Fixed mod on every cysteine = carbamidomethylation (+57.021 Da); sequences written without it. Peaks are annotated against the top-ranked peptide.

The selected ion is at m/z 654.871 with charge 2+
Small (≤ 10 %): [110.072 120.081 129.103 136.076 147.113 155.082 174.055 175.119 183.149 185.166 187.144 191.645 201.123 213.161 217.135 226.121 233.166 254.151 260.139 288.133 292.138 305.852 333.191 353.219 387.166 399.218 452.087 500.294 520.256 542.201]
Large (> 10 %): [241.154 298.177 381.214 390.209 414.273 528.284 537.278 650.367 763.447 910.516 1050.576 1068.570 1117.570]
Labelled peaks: 175.119: y1 +R, 333.191: y3 +SA, 390.209: y4 +G, 537.278: y5 +F, 650.367: y6 +L, 763.447: y7 +L, 910.516: y8 +F, 1068.570: y10 +GT, 241.154: b2 +[Formyl]-VL, 298.177: b3 +G, 399.218: b4 +T, 520.256: y5-NH3, 1050.576: y10-H2O, 381.214: b4-H2O, 528.284: b5-H2O, 213.161: a2, 120.081: immonium F
Peptide call: [Formyl]-VLGTFLLFGSAR
Estimated probability: 85%
PTMs: formylation on the N-terminus; Molecular formula: C62H97N15O16; Theoretical neutral mass: 1307.7238 Da; From protein: Lysine decarboxylase domain-containing protein (BN1205_060750, B9Q6L3); Position in protein: 89-100; Species: Toxoplasma gondii; Observed mass: 1307.727 Da; Residues the ladder does not order: V1-L2, S10-A11

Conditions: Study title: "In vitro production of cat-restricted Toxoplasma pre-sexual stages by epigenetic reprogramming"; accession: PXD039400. Species listed for the study: Homo sapiens and Toxoplasma gondii RH. The study tests whether the transcription factors AP2XII-1 and AP2XI-2 repress merozoite genes in Toxoplasma tachyzoites. Human fibroblasts were infected with an RH strain in which both factors carry auxin-inducible degrons. The cells were treated with indole-3-acetic acid for 24, 32 or 48 h or mock-treated, and whole-proteome changes were measured in three biological replicates per condition. Digestion was done with trypsin. The experiment used Q Exactive HF as its mass spectrometer.